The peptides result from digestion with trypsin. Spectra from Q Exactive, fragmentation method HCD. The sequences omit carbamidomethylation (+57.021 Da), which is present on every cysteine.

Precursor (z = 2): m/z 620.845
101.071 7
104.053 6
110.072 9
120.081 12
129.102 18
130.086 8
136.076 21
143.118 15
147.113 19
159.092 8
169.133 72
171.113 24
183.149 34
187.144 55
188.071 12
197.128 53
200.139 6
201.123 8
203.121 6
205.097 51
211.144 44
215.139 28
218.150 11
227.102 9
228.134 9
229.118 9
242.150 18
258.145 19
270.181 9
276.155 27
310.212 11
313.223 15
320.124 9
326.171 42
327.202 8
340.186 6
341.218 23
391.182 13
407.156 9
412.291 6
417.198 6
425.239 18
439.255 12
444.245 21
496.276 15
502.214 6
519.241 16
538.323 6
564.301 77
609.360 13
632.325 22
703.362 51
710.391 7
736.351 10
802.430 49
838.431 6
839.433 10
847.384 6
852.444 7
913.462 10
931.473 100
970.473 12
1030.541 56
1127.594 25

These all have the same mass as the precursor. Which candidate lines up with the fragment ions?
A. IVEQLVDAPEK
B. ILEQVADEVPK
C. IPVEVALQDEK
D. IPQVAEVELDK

C.

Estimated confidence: very strong
Peaks accounted for: 931.47 -> y(8), 564.30 -> y(10)²⁺, 169.13 -> internal PV-CO, 1030.54 -> y(9), 197.13 -> internal PV, 703.36 -> y(6), 802.43 -> y(7), 211.14 -> b(2), 326.17 -> internal PVE, 183.15 -> a(2), 276.16 -> y(2), 1127.59 -> y(10), 171.11 -> internal VA, 632.33 -> y(5), 258.15 -> y(2)-H2O, 147.11 -> y(1), 129.10 -> y(1)-H2O, 425.24 -> internal PVEV, 242.15 -> internal LQ, 519.24 -> y(4), 143.12 -> internal VA-CO, 496.28 -> internal PVEVA, 609.36 -> b(6), 391.18 -> y(3), 439.26 -> b(4), 310.21 -> b(3), 913.46 -> y(8)-H2O, 229.12 -> internal VE, 130.09 -> y(1)-NH3, 201.12 -> internal VE-CO, 101.07 -> immonium Q, 538.32 -> b(5), 502.21 -> y(4)-NH3